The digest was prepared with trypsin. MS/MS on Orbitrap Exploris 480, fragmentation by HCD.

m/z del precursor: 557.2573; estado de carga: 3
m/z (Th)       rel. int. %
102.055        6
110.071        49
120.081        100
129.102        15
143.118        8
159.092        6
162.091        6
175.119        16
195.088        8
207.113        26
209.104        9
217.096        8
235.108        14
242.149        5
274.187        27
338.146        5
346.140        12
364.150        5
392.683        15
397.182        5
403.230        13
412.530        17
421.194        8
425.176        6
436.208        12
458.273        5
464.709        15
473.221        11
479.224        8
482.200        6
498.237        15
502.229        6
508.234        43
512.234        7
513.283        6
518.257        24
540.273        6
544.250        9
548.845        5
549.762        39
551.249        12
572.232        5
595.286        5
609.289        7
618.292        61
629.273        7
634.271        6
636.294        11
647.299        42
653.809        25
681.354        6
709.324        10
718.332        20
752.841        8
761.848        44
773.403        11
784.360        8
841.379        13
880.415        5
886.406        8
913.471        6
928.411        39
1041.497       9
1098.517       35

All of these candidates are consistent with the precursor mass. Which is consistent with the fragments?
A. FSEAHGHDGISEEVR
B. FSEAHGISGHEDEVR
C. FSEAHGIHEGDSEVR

B, FSEAHGISGHEDEVR. Matches among the b and y ions: 14 for A, 24 for B and 16 for C.

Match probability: 0.99
Fragment assignments: immonium E = 102.055; immonium H = 110.071; immonium F = 120.081; y1 = 175.119; internal HG = 195.088; a2 = 207.113; internal AH = 209.104; b2-H2O = 217.096; b2 = 235.108; y2 = 274.187; internal EAH = 338.146; b3-H2O = 346.140; b3 = 364.150; y6++ = 392.683; y3 = 403.230; y7++ = 421.194; internal SEAH = 425.176; y12+++ = 436.208; y8++ = 464.709; y13+++ = 479.224; y14+++ = 508.234; b10++ = 512.234; y4 = 518.257; y10++ = 549.762; prec-H2O+++ = 551.249; y11-H2O++ = 609.289; y11++ = 618.292; b6 = 629.273; b12++ = 634.271; y5 = 647.299; y12++ = 653.809; y13-H2O++ = 709.324; y13++ = 718.332; y14-H2O++ = 752.841; y14++ = 761.848; y6 = 784.360; y7 = 841.379; b9 = 886.406; y8 = 928.411; y9 = 1041.497; y10 = 1098.517